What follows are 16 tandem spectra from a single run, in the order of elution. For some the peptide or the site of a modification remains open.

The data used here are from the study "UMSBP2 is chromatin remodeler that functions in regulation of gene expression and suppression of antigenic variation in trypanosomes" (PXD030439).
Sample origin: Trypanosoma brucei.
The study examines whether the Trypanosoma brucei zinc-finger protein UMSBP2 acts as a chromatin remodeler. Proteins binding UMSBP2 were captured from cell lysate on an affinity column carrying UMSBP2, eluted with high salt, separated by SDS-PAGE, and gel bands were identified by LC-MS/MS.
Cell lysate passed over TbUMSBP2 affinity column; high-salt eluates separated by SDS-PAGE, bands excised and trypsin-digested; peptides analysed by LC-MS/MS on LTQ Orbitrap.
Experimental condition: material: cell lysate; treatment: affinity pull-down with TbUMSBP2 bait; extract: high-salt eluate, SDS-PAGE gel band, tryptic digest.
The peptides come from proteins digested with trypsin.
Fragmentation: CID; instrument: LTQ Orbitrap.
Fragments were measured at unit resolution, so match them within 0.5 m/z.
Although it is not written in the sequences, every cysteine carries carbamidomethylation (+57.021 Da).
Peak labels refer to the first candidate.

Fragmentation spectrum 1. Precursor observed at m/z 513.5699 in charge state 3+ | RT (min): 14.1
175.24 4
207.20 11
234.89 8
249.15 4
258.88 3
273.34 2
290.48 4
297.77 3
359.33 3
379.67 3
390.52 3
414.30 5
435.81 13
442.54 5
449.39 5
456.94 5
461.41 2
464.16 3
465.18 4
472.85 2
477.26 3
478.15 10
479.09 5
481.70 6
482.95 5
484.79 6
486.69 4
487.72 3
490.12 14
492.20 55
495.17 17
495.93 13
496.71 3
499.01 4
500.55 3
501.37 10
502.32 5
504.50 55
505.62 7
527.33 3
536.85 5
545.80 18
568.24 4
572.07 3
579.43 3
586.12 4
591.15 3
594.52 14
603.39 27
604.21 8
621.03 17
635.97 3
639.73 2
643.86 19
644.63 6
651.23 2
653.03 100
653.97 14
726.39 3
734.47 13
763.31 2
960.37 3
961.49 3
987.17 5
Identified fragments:
- y_1, 175.24
- a_2, 207.20
- y_11+++, 435.81
- y_8++, 477.26
- y_12+++, 490.12
- b_5-H2O, 568.24
- y_4, 579.43
- b_5, 586.12
- y_10-H2O++, 594.52
- y_10++, 603.39
- y_11-H2O++, 643.86
- y_11++, 653.03
- y_12++, 734.47
- b_9, 960.37
Assignment: AYVDHSTADEM[Oxidation]KR
Reliability: highly likely
Competing matches: -
Share of listed intensity explained: 38% | Bond coverage: 6 of 12 | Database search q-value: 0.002 | Precursor neutral mass: 1537.688 Da

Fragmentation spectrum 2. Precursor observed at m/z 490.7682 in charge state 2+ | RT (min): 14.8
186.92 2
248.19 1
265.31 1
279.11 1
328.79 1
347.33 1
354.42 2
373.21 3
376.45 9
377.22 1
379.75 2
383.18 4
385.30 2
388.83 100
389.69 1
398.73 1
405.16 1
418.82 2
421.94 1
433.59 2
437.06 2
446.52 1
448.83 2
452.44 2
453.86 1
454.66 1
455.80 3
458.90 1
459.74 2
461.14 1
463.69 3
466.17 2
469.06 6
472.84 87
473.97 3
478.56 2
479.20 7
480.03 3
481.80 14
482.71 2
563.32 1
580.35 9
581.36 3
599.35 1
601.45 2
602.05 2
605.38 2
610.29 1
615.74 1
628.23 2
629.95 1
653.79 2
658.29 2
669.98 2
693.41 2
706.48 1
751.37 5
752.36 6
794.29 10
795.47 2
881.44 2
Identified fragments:
- a_4, 373.21
- b_4-H2O, 383.18
- y_8-H2O++, 388.83
- y_5, 479.20
- y_5 13C, 480.03
- parent-H2O++, 481.80
- y_6, 580.35
- y_6 13C, 581.36
- y_7, 693.41
- y_8, 794.29
- y_8 13C, 795.47
- y_9, 881.44
Assignment: VSTITGSSTK
Reliability: highly likely
Competing matches: -
Share of listed intensity explained: 46% | Bond coverage: 5 of 9 | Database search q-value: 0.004 | Precursor neutral mass: 979.522 Da

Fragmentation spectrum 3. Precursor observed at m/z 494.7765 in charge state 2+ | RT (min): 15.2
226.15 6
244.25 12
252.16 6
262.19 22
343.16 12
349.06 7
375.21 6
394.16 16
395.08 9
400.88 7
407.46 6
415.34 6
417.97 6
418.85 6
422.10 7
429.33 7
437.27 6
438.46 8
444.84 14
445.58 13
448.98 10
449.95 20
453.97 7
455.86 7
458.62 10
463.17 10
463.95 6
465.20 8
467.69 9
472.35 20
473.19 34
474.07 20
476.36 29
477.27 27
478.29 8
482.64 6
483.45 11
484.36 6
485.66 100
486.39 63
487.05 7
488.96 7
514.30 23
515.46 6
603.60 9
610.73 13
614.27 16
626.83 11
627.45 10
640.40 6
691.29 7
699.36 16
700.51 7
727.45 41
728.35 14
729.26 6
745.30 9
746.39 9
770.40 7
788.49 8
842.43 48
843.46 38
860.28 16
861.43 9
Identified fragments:
- y_4++, 252.16
- y_2, 262.19
- y_3, 375.21
- y_7++, 438.46
- parent-H2O++, 485.66
- b_5, 614.27
- b_6, 727.45
- b_6 13C, 728.35
- y_6-H2O, 770.40
- y_6, 788.49
- b_7, 842.43
Assignment: LSREQIDK
Reliability: more likely than not
Competing matches: -
Precursor neutral mass: 987.538 Da

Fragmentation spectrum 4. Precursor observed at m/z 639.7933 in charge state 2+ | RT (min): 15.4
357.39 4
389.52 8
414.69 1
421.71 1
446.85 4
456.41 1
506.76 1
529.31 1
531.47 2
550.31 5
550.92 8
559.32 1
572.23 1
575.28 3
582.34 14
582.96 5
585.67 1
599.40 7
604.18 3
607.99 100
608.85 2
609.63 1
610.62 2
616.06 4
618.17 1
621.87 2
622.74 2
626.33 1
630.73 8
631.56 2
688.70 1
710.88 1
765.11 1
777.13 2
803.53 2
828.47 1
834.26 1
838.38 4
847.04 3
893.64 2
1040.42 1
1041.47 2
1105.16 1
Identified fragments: none made
Assignment: unassigned
Precursor neutral mass: 1277.572 Da

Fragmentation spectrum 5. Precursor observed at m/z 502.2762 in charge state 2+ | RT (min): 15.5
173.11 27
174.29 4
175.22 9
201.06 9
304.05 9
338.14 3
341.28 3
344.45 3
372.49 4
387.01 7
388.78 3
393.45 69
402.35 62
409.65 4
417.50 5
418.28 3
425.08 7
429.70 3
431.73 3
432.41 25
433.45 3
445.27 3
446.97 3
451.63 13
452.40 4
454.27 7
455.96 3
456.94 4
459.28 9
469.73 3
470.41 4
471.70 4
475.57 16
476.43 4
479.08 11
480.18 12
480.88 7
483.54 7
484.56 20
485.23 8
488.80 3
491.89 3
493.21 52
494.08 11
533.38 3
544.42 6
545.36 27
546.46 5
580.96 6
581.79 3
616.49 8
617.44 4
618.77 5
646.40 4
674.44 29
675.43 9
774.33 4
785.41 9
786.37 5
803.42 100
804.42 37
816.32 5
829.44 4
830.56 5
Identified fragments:
- a_2, 173.11
- y_1, 175.22
- b_2, 201.06
- y_2, 304.05
- y_6-H2O++, 393.45
- y_6++, 402.35
- y_3, 432.41
- y_3 13C, 433.45
- b_4, 459.28
- parent-H2O++, 493.21
- y_4, 545.36
- y_4 13C, 546.46
- y_5, 674.44
- y_5 13C, 675.43
- y_6-H2O, 785.41
- y_6, 803.42
- y_6 13C, 804.42
- b_7, 829.44
Assignment: TVEEIKER
Reliability: almost certain
Competing matches: -
Share of listed intensity explained: 65% | Bond coverage: 6 of 7 | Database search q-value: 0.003 | Precursor neutral mass: 1002.538 Da

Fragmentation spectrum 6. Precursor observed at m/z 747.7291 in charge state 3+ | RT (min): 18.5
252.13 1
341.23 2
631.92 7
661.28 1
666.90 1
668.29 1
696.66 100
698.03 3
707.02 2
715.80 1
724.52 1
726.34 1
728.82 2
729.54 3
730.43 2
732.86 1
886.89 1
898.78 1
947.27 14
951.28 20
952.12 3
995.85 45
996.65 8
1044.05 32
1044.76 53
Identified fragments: none made
Assignment: unknown
Precursor neutral mass: 2240.165 Da

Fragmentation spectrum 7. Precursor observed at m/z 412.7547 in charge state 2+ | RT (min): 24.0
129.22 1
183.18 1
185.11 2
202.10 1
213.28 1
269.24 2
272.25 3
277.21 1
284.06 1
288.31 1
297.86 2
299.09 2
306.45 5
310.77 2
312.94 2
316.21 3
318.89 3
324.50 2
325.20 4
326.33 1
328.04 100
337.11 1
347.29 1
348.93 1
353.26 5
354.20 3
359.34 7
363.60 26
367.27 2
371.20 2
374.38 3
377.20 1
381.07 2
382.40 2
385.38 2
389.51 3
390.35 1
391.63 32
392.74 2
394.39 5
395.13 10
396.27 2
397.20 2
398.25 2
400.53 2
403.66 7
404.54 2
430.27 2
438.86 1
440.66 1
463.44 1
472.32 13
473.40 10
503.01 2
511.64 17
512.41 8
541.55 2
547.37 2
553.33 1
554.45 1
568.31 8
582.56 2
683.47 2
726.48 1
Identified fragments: none made
Assignment: no reliable match
Precursor neutral mass: 823.495 Da

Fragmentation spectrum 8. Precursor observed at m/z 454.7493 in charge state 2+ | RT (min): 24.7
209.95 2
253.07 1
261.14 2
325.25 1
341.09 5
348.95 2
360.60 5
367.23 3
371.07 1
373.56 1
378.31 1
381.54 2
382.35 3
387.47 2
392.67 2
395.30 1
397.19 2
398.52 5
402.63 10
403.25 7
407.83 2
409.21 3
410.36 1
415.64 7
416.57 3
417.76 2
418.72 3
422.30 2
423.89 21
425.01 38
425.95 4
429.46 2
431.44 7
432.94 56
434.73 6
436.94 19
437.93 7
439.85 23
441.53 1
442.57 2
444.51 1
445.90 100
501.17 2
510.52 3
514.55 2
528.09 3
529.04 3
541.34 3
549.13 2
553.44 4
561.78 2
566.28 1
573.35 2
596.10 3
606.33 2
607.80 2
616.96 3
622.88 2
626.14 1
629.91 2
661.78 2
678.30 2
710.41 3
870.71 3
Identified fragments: none made
Assignment: no reliable match
Precursor neutral mass: 907.484 Da

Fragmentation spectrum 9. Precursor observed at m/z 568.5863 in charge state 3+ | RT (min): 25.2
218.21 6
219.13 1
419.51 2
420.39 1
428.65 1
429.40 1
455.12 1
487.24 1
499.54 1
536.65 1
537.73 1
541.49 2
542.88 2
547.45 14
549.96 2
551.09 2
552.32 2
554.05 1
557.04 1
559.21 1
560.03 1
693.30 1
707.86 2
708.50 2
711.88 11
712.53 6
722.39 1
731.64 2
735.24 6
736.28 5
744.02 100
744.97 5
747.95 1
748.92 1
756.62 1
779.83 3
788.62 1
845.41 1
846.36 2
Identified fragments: none made
Assignment: no reliable match
Precursor neutral mass: 1702.737 Da

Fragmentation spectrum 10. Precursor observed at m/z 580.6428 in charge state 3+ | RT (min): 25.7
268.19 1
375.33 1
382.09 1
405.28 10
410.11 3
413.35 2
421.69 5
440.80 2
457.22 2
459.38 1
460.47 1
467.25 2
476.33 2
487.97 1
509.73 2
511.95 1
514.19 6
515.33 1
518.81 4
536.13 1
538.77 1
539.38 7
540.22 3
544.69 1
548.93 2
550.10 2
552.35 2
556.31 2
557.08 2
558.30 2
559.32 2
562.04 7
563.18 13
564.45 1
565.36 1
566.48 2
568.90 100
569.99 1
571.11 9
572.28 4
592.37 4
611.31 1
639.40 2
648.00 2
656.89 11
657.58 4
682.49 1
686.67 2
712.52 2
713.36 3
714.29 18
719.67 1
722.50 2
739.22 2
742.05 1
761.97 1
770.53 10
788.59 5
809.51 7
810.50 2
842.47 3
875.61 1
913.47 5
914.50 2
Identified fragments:
- y_7++, 405.28
- b_4-H2O, 410.11
- b_7-H2O++, 421.69
- b_8-H2O++, 457.22
- y_9++, 518.81
- b_5-H2O, 539.38
- y_10++, 592.37
- y_11-H2O++, 648.00
- y_11++, 656.89
- y_12++, 714.29
- y_13++, 770.53
- b_14-H2O++, 788.59
- y_7, 809.51
- y_7 13C, 810.50
- b_7-H2O, 842.47
- b_8-H2O, 913.47
- b_8-H2O 13C, 914.50
Assignment: EALNEFRAPTVEHVK
Reliability: almost certain
Competing matches: -
Share of listed intensity explained: 32% | Bond coverage: 6 of 14 | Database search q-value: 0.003 | Precursor neutral mass: 1738.907 Da

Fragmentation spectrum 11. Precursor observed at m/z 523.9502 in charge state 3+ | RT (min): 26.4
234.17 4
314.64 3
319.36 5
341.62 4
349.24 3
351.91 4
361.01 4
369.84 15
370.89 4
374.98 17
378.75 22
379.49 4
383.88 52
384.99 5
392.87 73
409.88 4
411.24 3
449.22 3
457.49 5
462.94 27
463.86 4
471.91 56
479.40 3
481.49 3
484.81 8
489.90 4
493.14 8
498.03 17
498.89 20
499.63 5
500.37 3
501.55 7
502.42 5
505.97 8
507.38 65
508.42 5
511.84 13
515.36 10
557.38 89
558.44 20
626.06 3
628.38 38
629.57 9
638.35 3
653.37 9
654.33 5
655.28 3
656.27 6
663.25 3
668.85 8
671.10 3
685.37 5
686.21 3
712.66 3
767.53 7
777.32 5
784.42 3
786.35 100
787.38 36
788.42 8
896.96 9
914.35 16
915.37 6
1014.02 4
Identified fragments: none made
Assignment: none found
Precursor neutral mass: 1568.829 Da

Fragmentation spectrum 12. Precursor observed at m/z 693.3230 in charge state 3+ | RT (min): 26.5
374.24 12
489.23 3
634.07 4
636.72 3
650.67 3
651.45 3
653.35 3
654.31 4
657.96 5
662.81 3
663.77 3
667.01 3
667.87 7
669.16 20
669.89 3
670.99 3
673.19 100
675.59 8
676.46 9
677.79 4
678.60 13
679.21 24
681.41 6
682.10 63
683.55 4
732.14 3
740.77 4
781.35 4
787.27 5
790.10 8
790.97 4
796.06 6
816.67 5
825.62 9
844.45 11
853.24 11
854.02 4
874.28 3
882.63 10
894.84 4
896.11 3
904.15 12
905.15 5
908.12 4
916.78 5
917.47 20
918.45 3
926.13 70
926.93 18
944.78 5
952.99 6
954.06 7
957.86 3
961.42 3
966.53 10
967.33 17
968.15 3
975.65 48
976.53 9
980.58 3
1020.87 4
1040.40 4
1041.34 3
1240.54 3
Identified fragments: none made
Assignment: no reliable match
Precursor neutral mass: 2076.947 Da

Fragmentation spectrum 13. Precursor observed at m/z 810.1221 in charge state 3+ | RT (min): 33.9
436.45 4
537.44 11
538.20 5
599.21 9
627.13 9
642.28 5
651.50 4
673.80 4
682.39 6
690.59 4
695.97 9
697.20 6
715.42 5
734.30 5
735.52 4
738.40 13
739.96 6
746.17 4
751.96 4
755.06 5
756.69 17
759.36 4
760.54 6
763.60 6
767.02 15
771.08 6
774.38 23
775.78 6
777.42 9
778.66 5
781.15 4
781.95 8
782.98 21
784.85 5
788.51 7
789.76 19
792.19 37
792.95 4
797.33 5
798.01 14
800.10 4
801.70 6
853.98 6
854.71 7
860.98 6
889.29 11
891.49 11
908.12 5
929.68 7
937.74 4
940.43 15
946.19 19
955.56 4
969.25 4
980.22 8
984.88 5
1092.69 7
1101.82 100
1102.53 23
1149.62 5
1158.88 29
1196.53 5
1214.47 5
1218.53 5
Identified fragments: none made
Assignment: no peptide assigned
Precursor neutral mass: 2427.344 Da

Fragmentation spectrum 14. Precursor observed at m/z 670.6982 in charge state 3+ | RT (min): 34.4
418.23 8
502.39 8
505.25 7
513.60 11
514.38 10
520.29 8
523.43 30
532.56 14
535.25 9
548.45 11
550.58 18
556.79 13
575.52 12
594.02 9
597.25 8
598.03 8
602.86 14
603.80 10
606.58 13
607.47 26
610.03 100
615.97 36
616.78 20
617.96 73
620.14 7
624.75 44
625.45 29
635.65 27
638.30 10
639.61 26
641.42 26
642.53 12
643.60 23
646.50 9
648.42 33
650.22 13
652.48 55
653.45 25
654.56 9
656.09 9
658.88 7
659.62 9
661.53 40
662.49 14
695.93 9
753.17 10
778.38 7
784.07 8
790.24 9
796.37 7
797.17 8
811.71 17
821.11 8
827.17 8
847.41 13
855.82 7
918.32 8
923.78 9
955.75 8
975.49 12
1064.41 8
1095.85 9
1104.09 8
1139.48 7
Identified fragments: none made
Assignment: no reliable match
Precursor neutral mass: 2009.073 Da

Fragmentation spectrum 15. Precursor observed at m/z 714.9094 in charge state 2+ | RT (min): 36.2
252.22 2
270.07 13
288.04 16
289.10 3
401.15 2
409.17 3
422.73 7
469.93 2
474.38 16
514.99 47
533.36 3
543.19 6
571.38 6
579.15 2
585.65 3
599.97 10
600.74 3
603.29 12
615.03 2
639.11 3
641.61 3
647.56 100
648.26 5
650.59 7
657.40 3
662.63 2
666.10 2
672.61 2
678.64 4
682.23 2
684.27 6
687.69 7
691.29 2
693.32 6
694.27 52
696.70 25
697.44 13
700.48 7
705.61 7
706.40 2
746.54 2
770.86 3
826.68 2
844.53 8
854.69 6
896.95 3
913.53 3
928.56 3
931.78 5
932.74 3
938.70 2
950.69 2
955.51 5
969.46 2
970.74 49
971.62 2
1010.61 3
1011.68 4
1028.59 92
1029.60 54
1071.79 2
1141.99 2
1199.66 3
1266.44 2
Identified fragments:
- b_3-H2O, 270.07
- b_3, 288.04
- b_4, 401.15
- y_7++, 422.73
- y_4, 474.38
- y_9++, 514.99
- y_10++, 571.38
- y_11++, 599.97
- y_5, 603.29
- y_12++, 650.59
- y_7, 844.53
- y_8-H2O, 913.53
- b_9, 955.51
- y_9-H2O, 1010.61
- y_9-NH3, 1011.68
- y_9, 1028.59
- y_9 13C, 1029.60
Assignment: [Acetyl]-STGLPSKLESLVR
Reliability: almost certain
Competing matches: -
Share of listed intensity explained: 45% | Bond coverage: 7 of 12 | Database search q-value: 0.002 | Precursor neutral mass: 1427.804 Da

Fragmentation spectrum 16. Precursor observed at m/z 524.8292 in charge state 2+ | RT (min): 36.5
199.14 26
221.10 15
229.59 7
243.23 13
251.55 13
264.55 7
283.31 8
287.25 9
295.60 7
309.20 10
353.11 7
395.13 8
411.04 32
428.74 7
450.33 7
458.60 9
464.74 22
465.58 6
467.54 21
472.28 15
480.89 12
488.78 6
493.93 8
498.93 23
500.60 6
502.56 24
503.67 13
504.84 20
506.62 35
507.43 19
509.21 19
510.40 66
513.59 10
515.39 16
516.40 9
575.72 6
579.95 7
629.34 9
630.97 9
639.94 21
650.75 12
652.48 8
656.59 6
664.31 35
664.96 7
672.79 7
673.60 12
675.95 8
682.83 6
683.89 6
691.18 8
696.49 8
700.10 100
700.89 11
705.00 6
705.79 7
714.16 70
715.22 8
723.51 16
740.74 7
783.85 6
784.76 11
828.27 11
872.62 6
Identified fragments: none made
Assignment: unidentified
Precursor neutral mass: 1047.644 Da